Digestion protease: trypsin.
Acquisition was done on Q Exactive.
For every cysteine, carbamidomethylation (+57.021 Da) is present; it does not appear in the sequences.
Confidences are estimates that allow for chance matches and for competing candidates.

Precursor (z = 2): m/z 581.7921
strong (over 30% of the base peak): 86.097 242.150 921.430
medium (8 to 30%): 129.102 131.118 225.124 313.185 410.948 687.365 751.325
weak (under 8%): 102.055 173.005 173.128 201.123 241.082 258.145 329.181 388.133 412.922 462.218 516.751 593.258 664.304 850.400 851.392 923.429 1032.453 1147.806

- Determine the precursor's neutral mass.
  It is 1161.570 Da, since (m/z − 1.00728) × 2 gives that value.

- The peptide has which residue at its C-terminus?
  K, lysine.

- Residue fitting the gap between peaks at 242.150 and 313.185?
  The step is 71.035; alanine (A) has residue mass 71.037 and matches it.

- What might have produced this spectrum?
  IQAVSAMGEEK
Certainty: 0.99
Other candidates: none

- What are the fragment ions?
  - 86.10: immonium L/I
- 921.43: y(9)
- 242.15: b(2)
- 313.19: b(3)
- 751.33: y(7)
- 225.12: b(2)-NH3
- 129.10: y(1)-H2O
- 850.40: y(8)
- 1032.45: y(10)-NH3
- 664.30: y(6)
- 258.15: y(2)-H2O
- 102.06: immonium E
- 462.22: y(4)
- 593.26: y(5)
- 329.18: int(AVSA)

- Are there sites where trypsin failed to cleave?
  No missed cleavages.

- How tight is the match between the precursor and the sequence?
  From the calculated m/z, 581.7923, an error of -0.3 ppm follows.

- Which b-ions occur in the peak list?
  b2 and b3.